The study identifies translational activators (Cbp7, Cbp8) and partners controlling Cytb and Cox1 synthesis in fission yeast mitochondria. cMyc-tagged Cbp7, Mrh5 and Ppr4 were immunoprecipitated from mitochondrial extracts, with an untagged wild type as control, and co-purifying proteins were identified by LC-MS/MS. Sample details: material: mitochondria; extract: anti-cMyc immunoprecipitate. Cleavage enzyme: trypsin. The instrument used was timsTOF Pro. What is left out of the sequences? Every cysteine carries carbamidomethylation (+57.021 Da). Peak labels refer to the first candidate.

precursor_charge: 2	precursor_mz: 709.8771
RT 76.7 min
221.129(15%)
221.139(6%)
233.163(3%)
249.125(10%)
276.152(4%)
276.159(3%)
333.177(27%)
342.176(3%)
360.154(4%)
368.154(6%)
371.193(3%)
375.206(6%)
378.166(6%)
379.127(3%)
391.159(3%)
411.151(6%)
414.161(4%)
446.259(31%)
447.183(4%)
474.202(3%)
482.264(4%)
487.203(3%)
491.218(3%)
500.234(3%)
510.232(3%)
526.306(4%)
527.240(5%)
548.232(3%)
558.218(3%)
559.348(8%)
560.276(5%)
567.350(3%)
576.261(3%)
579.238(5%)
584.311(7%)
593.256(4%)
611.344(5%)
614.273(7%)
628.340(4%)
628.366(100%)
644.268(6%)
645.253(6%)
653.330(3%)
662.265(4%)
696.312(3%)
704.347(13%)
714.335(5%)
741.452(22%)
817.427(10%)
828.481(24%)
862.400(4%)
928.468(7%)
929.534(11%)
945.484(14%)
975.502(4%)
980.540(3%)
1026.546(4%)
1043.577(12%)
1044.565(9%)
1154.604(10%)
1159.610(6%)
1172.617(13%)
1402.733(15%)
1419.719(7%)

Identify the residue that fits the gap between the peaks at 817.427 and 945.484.
Between the peaks lies a gap of 128.057, matching glutamine (Q), for which the residue mass is 128.059.

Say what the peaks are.
333.177  y3
446.259  y4
704.347  y6
817.427  y7
945.484  y8
1044.565  y9
653.330  y11^2
375.206  b3
928.468  y8-NH3
1026.546  y9-H2O
584.311  b5-H2O
233.163  a2
342.176  int(NVQ)
371.193  int(QIE)
487.203  int(EELD)
500.234  int(QIEE)

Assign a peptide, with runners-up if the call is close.
#1 IFNVQIEELDAK [0.99]

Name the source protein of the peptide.
Uncharacterized protein C12G12.16c (SPAC12G12.16c, Q09708), residues 466 to 477.

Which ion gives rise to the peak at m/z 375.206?
m/z 375.206 = b3; the first 3 residues (IFN), charge 1+.